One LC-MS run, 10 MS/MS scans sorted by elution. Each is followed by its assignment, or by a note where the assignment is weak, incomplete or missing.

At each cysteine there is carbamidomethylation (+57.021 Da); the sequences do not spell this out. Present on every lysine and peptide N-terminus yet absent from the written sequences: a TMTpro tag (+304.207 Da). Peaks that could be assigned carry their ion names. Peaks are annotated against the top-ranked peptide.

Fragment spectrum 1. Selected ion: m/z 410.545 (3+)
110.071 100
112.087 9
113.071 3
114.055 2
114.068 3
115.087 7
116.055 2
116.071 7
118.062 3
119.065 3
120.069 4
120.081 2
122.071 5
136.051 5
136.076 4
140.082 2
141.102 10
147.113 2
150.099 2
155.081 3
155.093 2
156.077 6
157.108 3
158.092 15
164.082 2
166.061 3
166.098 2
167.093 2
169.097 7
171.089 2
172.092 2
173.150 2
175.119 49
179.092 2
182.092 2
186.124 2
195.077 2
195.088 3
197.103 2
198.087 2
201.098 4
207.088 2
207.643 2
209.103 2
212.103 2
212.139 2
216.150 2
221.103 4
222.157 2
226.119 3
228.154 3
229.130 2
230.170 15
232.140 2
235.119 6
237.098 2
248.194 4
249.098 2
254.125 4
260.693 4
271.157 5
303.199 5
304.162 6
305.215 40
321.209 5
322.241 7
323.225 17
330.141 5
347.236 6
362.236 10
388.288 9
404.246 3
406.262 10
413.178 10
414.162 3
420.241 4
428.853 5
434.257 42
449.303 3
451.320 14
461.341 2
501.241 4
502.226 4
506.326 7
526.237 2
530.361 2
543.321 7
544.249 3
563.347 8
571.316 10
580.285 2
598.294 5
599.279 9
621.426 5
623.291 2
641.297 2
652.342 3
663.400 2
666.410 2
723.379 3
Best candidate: no peptide assigned

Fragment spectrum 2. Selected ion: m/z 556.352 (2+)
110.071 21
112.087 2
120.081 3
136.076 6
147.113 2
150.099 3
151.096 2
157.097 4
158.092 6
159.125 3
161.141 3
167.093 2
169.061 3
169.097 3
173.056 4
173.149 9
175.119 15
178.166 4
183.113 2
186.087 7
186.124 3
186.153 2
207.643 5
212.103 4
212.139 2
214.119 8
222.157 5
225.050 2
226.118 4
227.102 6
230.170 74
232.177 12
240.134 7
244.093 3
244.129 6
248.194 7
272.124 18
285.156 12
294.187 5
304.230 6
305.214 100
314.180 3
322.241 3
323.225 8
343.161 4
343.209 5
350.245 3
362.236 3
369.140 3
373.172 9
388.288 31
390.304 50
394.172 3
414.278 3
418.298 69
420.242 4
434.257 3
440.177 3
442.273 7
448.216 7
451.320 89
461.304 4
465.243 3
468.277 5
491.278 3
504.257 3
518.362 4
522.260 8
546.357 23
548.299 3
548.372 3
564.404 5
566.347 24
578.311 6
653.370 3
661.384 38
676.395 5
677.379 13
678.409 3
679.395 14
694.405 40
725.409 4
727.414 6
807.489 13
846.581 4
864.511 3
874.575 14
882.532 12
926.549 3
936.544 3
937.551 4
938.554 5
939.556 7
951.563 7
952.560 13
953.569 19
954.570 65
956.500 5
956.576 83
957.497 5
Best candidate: unidentified

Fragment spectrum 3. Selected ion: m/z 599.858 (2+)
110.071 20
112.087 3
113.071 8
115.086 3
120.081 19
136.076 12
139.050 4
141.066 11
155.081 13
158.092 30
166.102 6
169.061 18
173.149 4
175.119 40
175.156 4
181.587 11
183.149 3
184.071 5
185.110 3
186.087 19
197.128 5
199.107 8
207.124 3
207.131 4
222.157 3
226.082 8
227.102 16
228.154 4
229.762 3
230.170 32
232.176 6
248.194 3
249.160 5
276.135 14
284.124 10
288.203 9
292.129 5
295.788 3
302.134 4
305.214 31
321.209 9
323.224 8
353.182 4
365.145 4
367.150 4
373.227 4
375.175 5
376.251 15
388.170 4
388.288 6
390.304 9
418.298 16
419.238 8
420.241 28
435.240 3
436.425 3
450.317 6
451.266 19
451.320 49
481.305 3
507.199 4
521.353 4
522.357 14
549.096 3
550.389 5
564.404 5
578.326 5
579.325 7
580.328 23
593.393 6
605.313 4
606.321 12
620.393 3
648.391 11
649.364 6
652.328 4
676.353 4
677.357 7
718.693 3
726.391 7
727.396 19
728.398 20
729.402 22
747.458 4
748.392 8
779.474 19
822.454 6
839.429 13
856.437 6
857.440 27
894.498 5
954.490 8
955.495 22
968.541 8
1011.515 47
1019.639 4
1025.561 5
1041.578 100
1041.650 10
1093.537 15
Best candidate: no confident match

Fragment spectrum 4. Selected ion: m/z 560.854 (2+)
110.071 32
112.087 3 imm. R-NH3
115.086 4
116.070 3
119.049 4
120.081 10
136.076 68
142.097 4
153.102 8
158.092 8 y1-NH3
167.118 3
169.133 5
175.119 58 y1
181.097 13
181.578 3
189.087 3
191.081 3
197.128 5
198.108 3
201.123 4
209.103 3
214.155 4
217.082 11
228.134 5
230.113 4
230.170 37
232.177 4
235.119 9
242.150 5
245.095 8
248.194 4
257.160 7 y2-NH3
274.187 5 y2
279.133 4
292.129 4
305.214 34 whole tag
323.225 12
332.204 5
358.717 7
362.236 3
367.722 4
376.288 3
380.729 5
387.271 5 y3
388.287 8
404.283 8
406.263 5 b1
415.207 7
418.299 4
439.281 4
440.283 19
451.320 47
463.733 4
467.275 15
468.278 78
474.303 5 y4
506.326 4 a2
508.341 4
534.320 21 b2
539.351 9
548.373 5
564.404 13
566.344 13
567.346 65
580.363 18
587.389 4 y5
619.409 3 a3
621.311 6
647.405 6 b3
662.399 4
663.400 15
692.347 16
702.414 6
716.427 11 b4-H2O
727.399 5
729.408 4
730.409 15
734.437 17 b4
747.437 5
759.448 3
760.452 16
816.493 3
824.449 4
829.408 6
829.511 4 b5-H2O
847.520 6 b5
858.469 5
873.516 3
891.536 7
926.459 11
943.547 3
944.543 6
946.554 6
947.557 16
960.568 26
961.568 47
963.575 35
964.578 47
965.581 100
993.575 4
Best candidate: TQISLVR
How sure: highly likely

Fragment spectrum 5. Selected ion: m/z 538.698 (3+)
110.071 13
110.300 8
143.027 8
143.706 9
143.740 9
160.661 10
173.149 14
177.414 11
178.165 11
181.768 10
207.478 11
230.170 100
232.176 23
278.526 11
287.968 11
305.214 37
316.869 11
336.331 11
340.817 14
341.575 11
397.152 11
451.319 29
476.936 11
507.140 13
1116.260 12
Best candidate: unassigned

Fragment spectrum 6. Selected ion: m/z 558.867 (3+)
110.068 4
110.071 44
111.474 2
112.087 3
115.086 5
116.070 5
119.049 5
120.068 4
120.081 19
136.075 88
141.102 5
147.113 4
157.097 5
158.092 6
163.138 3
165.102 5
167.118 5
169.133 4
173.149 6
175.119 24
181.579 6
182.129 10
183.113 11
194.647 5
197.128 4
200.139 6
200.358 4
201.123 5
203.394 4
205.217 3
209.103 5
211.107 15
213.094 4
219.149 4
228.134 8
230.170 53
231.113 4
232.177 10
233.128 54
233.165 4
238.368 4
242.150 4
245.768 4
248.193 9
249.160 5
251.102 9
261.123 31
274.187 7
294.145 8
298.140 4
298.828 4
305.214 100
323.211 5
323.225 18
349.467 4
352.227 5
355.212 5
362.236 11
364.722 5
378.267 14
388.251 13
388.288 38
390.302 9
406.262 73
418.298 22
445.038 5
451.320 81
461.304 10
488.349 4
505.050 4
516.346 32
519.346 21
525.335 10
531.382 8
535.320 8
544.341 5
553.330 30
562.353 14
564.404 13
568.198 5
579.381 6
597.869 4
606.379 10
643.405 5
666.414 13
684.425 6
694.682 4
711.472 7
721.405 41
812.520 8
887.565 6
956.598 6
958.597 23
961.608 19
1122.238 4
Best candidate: unidentified

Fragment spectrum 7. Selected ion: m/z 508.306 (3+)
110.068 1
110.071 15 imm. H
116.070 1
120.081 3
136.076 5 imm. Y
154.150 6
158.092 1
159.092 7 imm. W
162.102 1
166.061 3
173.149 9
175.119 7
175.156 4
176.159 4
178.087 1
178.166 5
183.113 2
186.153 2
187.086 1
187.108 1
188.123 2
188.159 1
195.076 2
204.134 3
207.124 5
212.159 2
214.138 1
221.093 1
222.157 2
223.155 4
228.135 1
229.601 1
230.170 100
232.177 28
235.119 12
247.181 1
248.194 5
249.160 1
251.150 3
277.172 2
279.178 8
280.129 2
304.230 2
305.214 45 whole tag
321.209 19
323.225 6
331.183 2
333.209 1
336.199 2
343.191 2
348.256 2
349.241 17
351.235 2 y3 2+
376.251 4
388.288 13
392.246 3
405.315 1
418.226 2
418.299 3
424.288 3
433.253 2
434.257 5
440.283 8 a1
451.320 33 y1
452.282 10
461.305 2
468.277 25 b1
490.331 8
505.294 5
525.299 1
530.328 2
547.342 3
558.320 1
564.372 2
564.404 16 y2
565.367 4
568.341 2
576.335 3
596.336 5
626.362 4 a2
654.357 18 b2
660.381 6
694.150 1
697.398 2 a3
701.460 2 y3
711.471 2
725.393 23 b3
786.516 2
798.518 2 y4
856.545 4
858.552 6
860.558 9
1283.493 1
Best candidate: YWAPHIK
How sure: highly likely

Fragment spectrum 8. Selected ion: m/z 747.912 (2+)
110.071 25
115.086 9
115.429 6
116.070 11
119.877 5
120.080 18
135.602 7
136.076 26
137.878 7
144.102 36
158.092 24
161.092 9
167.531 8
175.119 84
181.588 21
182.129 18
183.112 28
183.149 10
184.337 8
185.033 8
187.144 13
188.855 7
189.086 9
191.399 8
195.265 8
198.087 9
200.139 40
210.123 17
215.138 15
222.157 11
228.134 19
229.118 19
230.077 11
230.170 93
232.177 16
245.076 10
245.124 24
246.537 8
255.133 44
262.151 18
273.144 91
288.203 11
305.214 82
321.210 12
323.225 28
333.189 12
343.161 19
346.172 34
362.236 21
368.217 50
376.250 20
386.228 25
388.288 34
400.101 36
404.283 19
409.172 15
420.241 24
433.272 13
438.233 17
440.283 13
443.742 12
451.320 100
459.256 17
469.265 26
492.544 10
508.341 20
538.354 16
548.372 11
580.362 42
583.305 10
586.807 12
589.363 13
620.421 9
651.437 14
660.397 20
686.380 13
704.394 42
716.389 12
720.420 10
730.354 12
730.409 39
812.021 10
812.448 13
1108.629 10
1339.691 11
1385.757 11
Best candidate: no reliable match

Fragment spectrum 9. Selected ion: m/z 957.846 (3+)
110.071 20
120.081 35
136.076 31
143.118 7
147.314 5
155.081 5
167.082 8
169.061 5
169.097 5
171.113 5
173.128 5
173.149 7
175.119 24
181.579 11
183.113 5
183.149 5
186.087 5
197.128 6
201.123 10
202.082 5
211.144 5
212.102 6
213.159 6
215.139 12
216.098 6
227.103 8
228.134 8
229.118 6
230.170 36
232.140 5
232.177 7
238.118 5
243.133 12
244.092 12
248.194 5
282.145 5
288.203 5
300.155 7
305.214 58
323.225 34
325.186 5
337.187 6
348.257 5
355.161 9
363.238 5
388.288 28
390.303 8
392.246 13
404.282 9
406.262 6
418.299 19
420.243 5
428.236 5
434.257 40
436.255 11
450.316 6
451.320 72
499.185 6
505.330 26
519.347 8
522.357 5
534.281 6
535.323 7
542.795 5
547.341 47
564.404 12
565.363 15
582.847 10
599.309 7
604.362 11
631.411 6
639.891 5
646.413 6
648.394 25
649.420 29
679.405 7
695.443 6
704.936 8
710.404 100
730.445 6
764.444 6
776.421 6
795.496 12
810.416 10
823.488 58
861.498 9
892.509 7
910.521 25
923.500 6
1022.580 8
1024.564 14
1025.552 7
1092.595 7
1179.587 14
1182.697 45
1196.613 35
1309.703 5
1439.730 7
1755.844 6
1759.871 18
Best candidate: no peptide assigned

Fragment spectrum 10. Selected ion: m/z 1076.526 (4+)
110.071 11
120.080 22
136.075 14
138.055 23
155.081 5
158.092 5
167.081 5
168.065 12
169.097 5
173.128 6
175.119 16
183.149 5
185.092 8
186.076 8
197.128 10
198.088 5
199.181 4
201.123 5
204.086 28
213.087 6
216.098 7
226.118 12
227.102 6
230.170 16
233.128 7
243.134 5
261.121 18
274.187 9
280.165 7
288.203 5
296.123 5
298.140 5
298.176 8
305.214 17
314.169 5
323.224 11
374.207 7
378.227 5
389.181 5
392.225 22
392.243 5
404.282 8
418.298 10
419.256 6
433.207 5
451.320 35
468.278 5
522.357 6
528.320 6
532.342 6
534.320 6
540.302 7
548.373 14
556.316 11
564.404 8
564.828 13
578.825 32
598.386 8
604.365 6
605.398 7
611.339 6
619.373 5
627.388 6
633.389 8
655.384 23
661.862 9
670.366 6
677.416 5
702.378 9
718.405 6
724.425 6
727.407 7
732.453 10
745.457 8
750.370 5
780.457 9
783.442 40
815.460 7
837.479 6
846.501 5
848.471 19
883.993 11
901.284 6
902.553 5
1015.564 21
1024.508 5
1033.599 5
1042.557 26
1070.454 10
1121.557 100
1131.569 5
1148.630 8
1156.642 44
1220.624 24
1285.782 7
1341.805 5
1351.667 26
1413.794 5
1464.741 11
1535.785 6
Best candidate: none found

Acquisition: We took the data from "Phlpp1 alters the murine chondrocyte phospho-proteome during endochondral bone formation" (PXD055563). Taxonomy: Mus musculus. Peptides were produced with trypsin as the protease. Data acquired on Orbitrap Fusion Lumos.